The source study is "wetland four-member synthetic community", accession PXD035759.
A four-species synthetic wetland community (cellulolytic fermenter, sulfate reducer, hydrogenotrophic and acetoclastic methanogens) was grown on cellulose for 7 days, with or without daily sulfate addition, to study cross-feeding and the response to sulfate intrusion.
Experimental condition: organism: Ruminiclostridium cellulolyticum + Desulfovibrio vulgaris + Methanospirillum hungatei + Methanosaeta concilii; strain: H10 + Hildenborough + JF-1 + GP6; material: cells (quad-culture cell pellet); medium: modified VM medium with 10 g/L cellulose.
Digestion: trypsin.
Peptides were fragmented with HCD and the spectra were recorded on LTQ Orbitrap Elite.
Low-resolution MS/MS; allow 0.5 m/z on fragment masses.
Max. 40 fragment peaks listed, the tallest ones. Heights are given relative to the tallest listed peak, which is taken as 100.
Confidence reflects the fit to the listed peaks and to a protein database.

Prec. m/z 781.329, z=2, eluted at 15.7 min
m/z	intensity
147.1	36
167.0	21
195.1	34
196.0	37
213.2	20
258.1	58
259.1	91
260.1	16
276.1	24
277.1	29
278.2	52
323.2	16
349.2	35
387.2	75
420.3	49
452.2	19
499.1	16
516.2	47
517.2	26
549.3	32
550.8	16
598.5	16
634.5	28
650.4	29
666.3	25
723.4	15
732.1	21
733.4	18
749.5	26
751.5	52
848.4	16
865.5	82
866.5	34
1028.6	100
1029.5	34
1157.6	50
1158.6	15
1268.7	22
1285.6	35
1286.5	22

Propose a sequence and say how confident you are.
EM(ox)QEYNTTEAAMK
Chance of being right: 99%

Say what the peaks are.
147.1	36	y1
167.0	21	none
195.1	34	none
196.0	37	none
213.2	20	none
258.1	58	none
259.1	91	b2-H2O
260.1	16	none
276.1	24	none
277.1	29	b2
278.2	52	y2
323.2	16	none
349.2	35	y3
387.2	75	b3-H2O
420.3	49	y4
452.2	19	none
499.1	16	none
516.2	47	b4-H2O
517.2	26	none
549.3	32	y5
550.8	16	none
598.5	16	none
634.5	28	y11-H2O++
650.4	29	y6
666.3	25	none
723.4	15	none
732.1	21	none
733.4	18	y7-H2O
749.5	26	none
751.5	52	y7
848.4	16	y8-NH3
865.5	82	y8
866.5	34	y8 iso1
1028.6	100	y9
1029.5	34	y9 iso1
1157.6	50	y10
1158.6	15	y10 iso1
1268.7	22	y11-NH3
1285.6	35	y11
1286.5	22	y11 iso1